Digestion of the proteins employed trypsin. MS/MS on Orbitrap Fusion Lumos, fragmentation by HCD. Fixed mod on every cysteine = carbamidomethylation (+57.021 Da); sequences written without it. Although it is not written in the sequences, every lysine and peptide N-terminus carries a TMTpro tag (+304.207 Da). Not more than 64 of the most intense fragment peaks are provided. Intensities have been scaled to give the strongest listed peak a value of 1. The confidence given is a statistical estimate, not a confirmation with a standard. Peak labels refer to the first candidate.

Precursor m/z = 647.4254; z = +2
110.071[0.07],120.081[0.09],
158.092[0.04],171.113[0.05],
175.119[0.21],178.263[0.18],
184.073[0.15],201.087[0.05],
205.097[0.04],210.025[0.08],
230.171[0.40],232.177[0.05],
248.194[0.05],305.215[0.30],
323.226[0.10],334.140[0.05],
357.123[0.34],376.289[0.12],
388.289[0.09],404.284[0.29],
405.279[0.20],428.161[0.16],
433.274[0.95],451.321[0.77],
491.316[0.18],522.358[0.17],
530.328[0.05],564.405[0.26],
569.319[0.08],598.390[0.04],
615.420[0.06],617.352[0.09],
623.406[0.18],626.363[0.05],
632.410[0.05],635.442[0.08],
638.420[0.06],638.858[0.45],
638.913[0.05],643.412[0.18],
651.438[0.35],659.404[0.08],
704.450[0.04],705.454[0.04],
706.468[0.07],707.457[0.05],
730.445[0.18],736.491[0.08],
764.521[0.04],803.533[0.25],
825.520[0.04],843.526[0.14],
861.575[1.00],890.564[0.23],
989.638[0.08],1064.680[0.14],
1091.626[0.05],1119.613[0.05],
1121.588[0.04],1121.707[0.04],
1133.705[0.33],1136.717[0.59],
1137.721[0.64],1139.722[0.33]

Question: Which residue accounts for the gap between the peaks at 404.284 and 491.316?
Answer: The gap amounts to 87.032; the matching residue is serine (S) at residue mass 87.032.

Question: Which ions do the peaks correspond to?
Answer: y1 at 451.321, cleaved tag at 305.215, b1 at 404.284, y2 at 564.405, y5 at 803.533, y6 at 890.564, b5 at 730.445, b2 at 491.316, b6 at 843.526, a1 at 376.289, b4 at 659.404, y3 at 635.442, p-H2O²⁺ at 638.420, p-NH3²⁺ at 638.913, b6-H2O at 825.520

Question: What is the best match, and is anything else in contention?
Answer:
* VSPAALK - 0.99